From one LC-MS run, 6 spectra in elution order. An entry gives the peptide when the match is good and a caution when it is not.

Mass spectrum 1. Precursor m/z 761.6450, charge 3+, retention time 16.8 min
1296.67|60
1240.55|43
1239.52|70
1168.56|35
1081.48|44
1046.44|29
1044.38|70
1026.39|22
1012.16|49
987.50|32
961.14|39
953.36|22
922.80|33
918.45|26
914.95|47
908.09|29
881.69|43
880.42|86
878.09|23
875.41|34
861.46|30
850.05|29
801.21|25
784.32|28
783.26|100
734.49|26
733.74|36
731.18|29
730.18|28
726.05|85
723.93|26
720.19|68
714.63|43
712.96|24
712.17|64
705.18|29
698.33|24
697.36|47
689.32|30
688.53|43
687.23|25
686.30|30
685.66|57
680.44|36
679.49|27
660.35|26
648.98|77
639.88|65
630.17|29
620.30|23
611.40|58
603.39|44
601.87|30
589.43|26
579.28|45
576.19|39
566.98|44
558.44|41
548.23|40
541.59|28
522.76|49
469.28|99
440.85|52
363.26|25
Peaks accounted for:
- 363.26: y(3)
- 730.18: y(6)
- 987.50: y(8)
- 1044.38: y(9)
- 558.44: y(10)^2+
- 601.87: y(11)^2+
- 712.17: y(13)^2+
- 861.46: b(7)
- 918.45: b(8)
- 1081.48: b(9)
- 1168.56: b(10)
- 1239.52: b(11)
- 648.98: b(12)^2+
- 697.36: b(13)^2+
- 961.14: b(17)^2+
- 1026.39: y(9)-H2O
- 731.18: b(6)-NH3
- 850.05: b(15)-H2O^2+
- 620.30: b(5) or b(11)^2+
- 1240.55: b(11) M+1
Top candidate: KEDSC(cam)QLGYSAGPC(cam)M(diox)GM(ox)TSR
How sure: 0.85
Elemental formula: C88H143N27O36S4 | Monoisotopic mass: 2281.9072 Da | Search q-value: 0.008 | Protein: Protein AMBP (AMBP, P02760) | Taxon: Homo sapiens | Precursor neutral mass: 2281.913 Da | Residues the ladder does not order: K1-L7, M15-M17, T18-R20

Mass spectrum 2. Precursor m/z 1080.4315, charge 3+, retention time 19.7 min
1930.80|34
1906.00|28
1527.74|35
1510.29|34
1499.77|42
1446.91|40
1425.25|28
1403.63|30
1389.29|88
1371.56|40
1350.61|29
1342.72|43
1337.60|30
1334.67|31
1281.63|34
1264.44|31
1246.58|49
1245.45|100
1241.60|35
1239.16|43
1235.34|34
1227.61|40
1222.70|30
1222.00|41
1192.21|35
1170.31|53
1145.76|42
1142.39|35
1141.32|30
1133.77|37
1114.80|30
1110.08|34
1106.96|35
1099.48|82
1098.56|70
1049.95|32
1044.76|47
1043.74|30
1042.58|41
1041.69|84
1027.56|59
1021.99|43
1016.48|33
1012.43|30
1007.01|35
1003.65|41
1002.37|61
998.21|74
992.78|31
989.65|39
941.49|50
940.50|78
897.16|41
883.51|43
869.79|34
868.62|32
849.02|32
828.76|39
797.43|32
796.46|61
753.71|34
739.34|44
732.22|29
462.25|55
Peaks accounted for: nothing assigned
Top candidate: unassigned
Precursor neutral mass: 3238.273 Da

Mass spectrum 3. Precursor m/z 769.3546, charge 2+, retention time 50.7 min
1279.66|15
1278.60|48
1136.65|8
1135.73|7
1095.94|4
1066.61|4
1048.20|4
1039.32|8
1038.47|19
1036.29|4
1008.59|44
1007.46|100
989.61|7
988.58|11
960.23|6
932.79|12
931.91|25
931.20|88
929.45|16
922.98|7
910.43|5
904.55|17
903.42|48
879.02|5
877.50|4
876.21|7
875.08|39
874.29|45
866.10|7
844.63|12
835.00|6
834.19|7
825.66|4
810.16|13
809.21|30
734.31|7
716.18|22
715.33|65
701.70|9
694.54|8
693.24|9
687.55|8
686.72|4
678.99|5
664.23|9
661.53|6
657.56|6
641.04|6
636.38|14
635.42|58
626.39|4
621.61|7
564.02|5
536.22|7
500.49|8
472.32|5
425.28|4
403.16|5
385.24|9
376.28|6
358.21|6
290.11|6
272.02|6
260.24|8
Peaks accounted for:
- 260.24: y(2)
- 472.32: y(4)
- 635.42: y(5)
- 910.43: y(7)
- 1007.46: y(8)
- 290.11: b(2)
- 403.16: b(3)
- 903.42: b(7)
- 1066.61: b(8)
- 1278.60: b(10)
- 358.21: y(3)-NH3
- 272.02: b(2)-H2O
- 385.24: b(3)-H2O
- 687.55: b(11)-H2O^2+
- 1038.47: a(8)
- 636.38: y(5) M+1
- 904.55: b(7) M+1
- 1008.59: y(8) M+1
- 1279.66: b(10) M+1
Top candidate: (fo)-C(cam)TLKPC(cam)DYPDIK
How sure: 0.85
Close rivals: C(cam)T(fo)LKPC(cam)DYPDIK, 0.05
These differ only in where the modification sits.
Elemental formula: C66H104N16O22S2 | Monoisotopic mass: 1536.6953 Da | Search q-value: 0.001 | Protein: Complement factor H (CFH, P08603) | Taxon: Homo sapiens | Precursor neutral mass: 1536.695 Da | Residues the ladder does not order: C1-T2, C6-D7, P9-D10, I11-K12

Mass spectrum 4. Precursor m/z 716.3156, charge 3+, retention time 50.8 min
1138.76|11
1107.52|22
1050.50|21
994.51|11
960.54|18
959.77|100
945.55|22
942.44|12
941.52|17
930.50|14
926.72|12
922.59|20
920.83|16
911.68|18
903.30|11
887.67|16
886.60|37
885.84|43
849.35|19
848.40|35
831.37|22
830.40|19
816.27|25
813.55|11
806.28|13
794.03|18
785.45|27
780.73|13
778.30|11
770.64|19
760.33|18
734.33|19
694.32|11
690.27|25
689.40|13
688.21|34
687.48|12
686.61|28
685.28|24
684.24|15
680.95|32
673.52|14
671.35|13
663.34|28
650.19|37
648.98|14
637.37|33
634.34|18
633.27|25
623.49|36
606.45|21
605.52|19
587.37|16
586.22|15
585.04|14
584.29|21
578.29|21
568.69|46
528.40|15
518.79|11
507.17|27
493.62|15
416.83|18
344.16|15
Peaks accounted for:
- 344.16: y(3)
- 507.17: y(4)
- 578.29: y(5)
- 806.28: y(7)
- 568.69: y(10)^2+
- 650.19: y(11)^2+
- 885.84: y(15)^2+
- 848.40: b(7)
- 671.35: b(11)^2+
- 785.45: b(13)^2+
- 830.40: b(7)-H2O
- 831.37: b(7)-NH3
- 959.77: y(16)^2+ or b(16)^2+
- 849.35: b(7) M+1
Top candidate: TQFNNNEYSQDLDAYNT(-h2o)K
How sure: 0.85
Elemental formula: C92H131N25O35 | Monoisotopic mass: 2145.9239 Da | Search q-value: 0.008 | Protein: Apolipoprotein B-100 (APOB, P04114) | Taxon: Homo sapiens | Precursor neutral mass: 2145.925 Da | Residues the ladder does not order: T1-F3, N4-E7, S9-D11, L12-D13, N16-K18

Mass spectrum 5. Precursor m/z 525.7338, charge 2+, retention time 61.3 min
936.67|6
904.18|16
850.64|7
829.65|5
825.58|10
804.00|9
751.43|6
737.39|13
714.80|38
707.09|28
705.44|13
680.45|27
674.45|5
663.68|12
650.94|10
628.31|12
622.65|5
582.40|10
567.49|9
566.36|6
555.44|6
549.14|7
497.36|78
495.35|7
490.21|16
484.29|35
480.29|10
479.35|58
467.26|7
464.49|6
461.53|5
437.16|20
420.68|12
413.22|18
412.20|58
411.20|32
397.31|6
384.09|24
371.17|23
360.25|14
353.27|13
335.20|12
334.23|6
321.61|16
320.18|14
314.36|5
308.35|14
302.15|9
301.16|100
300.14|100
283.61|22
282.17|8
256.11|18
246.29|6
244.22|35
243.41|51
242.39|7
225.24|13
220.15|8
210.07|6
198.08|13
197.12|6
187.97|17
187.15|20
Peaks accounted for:
- 567.49: y(4)
- 680.45: y(5)
- 751.43: y(6)
- 243.41: b(2)
- 300.14: b(3)
- 371.17: b(4)
- 484.29: b(5)
- 549.14: y(4)-H2O
- 225.24: b(2)-H2O
- 282.17: b(3)-H2O
- 353.27: b(4)-H2O
Top candidate: (fo)-VDGALC(cam)MEK
How sure: 0.90
Elemental formula: C42H71N11O16S2 | Monoisotopic mass: 1049.4522 Da | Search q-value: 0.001 | Protein: Hemopexin (HPX, P02790) | Taxon: Homo sapiens | Precursor neutral mass: 1049.453 Da | Residues the ladder does not order: V1-D2, C6-K9

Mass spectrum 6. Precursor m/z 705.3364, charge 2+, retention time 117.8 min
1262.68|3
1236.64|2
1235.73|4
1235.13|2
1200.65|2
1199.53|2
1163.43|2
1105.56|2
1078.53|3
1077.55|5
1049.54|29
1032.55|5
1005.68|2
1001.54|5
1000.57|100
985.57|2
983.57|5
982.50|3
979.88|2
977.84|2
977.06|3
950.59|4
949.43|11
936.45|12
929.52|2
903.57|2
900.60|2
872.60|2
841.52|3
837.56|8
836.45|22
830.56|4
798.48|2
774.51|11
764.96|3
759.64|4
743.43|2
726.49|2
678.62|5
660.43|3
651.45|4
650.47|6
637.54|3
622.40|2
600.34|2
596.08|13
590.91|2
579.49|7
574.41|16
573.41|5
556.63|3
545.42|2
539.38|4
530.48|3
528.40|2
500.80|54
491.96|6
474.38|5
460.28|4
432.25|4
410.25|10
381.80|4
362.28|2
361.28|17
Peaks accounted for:
- 361.28: y(2)
- 474.38: y(3)
- 660.43: y(4)
- 774.51: y(5)
- 903.57: y(6)
- 1000.57: y(7)
- 500.80: y(7)^2+
- 574.41: y(8)^2+
- 410.25: b(3)
- 936.45: b(7)
- 1049.54: b(8)
- 1235.73: b(9)
- 982.50: y(7)-H2O
- 983.57: y(7)-NH3
- 1032.55: b(8)-NH3
- 362.28: y(2) M+1
- 1001.54: y(7) M+1
- 1236.64: b(9) M+1
Top candidate: (fo)-SFFPENWLWR
How sure: 0.80
Close rivals: S(fo)FFPENWLWR, 0.10
These differ only in where the modification sits.
Precursor neutral mass: 1408.658 Da

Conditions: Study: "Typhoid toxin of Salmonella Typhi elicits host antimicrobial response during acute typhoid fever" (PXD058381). Biological source: Homo sapiens. Proteolysis: trypsin. These are CID spectra acquired on LTQ Orbitrap Elite. Fragments were measured at unit resolution, so match them within 0.5 m/z.